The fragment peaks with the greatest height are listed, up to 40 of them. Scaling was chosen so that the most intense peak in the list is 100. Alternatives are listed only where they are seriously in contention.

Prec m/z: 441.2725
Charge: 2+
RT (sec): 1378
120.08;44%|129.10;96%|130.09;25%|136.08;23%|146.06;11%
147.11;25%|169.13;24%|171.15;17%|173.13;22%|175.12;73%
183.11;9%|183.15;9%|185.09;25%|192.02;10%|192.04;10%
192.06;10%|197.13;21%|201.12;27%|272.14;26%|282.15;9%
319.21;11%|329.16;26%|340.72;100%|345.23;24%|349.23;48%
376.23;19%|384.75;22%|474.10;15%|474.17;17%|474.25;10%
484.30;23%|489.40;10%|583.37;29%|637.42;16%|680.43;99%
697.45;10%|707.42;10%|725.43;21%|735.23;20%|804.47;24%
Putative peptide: (ac)-AAPVRLGR
Chance of being right: 0.99
Molecular formula: C38H68N14O10
Precursor mass error: +7.0 ppm
Share of listed intensity explained: 50%
Backbone bonds with an ion: 5 of 7
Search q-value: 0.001
Protein match: Structure-specific endonuclease subunit MUS81 (MUS81, Q96NY9)
Species: Homo sapiens
Peak identities:
int PV-CO 169.13
y1 175.12
b2 185.09
int PV 197.13
b3 282.15
y6-NH3++ 340.72
y3 345.23
y6++ 349.23
y7-NH3++ 376.23
y7++ 384.75
y4-NH3 484.30
y5-NH3 583.37
y6-NH3 680.43
y6 697.45
b7 707.42

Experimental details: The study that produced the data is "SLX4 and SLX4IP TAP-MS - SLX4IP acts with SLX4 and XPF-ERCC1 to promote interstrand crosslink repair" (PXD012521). Biological source: Homo sapiens. Recorded for this sample: strain: HEK293T; material: cells; treatment: untreated; extract: tandem affinity purification (streptavidin and S-protein beads). Protease: trypsin. Instrument: Q Exactive; fragmentation: HCD.